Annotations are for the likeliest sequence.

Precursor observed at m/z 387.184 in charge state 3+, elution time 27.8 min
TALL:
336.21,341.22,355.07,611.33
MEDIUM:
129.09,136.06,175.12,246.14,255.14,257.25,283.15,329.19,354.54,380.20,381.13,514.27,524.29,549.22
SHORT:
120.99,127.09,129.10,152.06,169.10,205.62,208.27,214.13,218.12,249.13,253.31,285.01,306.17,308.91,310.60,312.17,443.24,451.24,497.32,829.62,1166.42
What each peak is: y1 175.12 | y3 329.19 | y4 443.24 | y5 514.27 | y6 611.33 | y6 2+ 306.17 | b2 214.13 | b3 381.13 | b5 549.22 | y3-NH3 312.17 | b3-H3PO4 283.15 | b4-H3PO4 380.20 | b5-H3PO4 451.24
Putative IDs:
- RGS(+79.97)PAPANPGR (0.99)
Protein: Ribosomal protein S6 kinase alpha-4 (RPS6KA4, O75676)
Residues: 743-753
Precursor neutral mass: 1158.530 Da

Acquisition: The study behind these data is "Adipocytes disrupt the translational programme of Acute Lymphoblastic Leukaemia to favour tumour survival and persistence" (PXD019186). Biological source: Homo sapiens. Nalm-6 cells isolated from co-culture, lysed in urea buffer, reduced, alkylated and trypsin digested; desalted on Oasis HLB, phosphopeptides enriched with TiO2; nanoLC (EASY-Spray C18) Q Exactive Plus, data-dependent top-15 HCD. Experimental condition: strain: Nalm-6; material: leukaemia cells isolated from co-culture; health: acute lymphoblastic leukaemia; medium: RPMI 1640 with 10% FBS; extract: phosphopeptides (TiO2 enrichment). Proteolysis: trypsin.